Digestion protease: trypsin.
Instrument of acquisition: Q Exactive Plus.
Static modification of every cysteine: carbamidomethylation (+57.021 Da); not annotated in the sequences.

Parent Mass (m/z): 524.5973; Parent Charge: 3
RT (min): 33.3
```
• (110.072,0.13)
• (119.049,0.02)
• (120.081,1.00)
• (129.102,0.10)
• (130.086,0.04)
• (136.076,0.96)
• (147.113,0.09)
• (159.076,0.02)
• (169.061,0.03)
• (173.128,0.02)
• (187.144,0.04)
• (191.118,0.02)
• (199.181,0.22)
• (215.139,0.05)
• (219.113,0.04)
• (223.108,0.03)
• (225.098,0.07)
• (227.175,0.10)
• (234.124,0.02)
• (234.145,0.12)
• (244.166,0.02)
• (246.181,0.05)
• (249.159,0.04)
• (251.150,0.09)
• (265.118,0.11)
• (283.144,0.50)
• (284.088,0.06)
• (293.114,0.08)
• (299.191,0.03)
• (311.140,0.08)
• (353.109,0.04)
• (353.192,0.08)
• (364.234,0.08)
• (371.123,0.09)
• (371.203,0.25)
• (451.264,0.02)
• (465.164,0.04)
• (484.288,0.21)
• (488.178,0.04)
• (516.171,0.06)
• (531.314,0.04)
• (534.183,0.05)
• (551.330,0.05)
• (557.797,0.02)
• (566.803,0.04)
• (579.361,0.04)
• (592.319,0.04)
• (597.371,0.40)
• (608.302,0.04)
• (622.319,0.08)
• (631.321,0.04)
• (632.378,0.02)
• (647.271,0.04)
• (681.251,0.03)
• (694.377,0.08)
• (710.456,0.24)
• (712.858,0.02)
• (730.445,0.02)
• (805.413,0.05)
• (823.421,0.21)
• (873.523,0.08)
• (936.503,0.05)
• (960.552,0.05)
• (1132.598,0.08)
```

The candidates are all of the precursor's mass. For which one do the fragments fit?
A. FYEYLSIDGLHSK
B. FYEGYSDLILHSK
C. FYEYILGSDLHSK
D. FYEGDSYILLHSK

D, sequence FYEGDSYILLHSK. The b and y ions that match come to 9 for A, 12 for B, 9 for C and 14 for D.

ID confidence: firm
Explained peaks:
* 110.072 = H immonium
* 120.081 = F immonium
* 129.102 = y1-H2O
* 130.086 = y1-NH3
* 136.076 = Y immonium
* 147.113 = y1
* 199.181 = internal IL-CO
* 225.098 = internal HS
* 227.175 = internal IL
* 234.145 = y2
* 251.150 = internal LH
* 265.118 = internal YE-CO
* 283.144 = a2
* 293.114 = internal YE
* 299.191 = y5²⁺
* 311.140 = b2
* 353.192 = y3-H2O
* 364.234 = internal LLH
* 371.203 = y3
* 451.264 = internal LLHS
* 465.164 = internal YEGD
* 484.288 = y4
* 557.797 = y10-H2O²⁺
* 566.803 = y10²⁺
* 579.361 = y5-H2O
* 597.371 = y5
* 622.319 = y11-H2O²⁺
* 631.321 = y11²⁺
* 681.251 = b6-H2O
* 710.456 = y6
* 712.858 = y12²⁺
* 873.523 = y7
* 960.552 = y8
* 1132.598 = y10